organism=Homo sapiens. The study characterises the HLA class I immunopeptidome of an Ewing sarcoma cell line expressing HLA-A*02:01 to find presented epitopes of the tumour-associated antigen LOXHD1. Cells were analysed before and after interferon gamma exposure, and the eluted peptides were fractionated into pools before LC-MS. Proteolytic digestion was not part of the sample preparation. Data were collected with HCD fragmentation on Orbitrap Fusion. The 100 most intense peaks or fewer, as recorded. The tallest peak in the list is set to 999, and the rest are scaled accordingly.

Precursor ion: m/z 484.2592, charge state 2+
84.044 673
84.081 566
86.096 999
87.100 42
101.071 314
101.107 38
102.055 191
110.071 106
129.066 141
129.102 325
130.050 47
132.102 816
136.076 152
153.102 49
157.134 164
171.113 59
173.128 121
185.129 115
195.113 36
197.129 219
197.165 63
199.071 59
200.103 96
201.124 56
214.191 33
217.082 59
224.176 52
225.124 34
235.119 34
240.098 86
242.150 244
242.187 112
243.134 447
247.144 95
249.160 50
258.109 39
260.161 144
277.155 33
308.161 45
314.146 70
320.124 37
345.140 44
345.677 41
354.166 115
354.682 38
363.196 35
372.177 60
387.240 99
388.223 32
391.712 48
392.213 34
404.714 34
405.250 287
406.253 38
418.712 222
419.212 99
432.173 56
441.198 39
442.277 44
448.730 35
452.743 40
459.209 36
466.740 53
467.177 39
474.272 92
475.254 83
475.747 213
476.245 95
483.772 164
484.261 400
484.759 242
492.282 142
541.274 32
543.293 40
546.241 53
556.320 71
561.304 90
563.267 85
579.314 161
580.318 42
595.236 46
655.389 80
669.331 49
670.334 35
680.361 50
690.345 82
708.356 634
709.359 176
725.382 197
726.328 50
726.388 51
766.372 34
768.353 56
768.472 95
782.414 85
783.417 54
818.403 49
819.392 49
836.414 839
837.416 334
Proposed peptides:
1. KLYSSEQL [0.99]
Calculated monoisotopic mass: 966.5022 Da
Precursor error: +1.7 ppm
Bond coverage: 6 of 7
Protein: DNA damage-inducible transcript 4 protein (DDIT4, Q9NX09)
Residues: 220-227
Peak identities:
86.096 → imm. L/I
836.414 → b7
132.102 → y1
84.044 → imm. E-H2O
708.356 → b6
84.081 → imm. K-NH3
243.134 → y2-NH3
484.261 → prec++
837.416 → b7 isotope
101.071 → imm. Q
405.250 → b3
242.150 → y2-H2O
484.759 → prec++ isotope
418.712 → b7++
475.747 → prec-NH3++
102.055 → imm. E
709.359 → b6 isotope
579.314 → b5
136.076 → imm. Y
260.161 → y2
492.282 → b4
242.187 → b2
387.240 → b3-H2O
419.212 → b7++ isotope
476.245 → prec-NH3++ isotope
474.272 → b4-H2O
561.304 → b5-H2O
240.098 → EQ-H2O internal
563.267 → y5
475.254 → prec-H2O++
690.345 → b6-H2O
372.177 → y3-NH3
199.071 → SE-H2O internal
217.082 → SE internal
432.173 → SSEQ internal
546.241 → y5-NH3
224.176 → b2-H2O
249.160 → LY-CO internal
726.328 → y6
680.361 → a6
819.392 → b7-NH3
818.403 → b7-H2O
345.140 → SEQ internal
580.318 → b5 isotope
87.100 → imm. L/I isotope
345.677 → b6-H2O++
467.177 → YSSE internal
258.109 → EQ internal
406.253 → b3 isotope
354.682 → b6++
101.107 → a1
459.209 → y4-NH3
277.155 → LY internal
214.191 → a2
388.223 → b3-NH3
Likely interfering peptide: ALLQQVHSA/2 at m/z 483.77, with b2 185.129, y3 314.146, y5 541.274, y6 669.331, y7 782.414